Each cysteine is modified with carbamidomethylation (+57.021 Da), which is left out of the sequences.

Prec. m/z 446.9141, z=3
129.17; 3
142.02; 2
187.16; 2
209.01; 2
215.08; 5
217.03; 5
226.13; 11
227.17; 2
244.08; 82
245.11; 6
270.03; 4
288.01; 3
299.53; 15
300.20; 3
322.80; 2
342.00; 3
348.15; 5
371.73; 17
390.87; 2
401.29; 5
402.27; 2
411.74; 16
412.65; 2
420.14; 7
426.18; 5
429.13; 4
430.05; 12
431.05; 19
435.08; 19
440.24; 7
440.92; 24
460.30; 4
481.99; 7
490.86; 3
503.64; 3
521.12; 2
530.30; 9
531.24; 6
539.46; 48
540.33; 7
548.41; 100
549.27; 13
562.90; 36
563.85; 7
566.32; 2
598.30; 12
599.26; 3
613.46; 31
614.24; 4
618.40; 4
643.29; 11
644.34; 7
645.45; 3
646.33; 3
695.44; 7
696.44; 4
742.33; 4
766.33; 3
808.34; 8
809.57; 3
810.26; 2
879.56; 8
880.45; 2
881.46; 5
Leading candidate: ITTHIELATDPK 0.99
Elemental formula: C59H99N15O20
Intensity explained: 54%
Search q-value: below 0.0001
Neutral mass: 1337.720 Da
Peak annotations: 244.08 [y2] | 460.30 [y4] | 322.80 [y6(2+)] | 562.90 [y10(2+)] | 613.46 [y11(2+)] | 215.08 [b2] | 566.32 [b5] | 695.44 [b6] | 348.15 [b6(2+)] | 808.34 [b7] | 879.56 [b8] | 440.24 [b8(2+)] | 490.86 [b9(2+)] | 548.41 [b10(2+)] | 226.13 [y2-H2O] | 539.46 [b10-H2O(2+)] | 187.16 [a2] | 880.45 [b8 isotope]

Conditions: Biological source: Eubacterium limosum. Experimental condition: strain: ATCC 8486; genome: CP019962.1; material: cells; treatment: gamma-butyrobetaine as growth substrate; dose: 50 mM; medium: defined anaerobic low salt medium. The digesting enzyme was trypsin. Acquisition was done on Orbitrap Fusion. Low-resolution MS/MS; allow 0.5 m/z on fragment masses.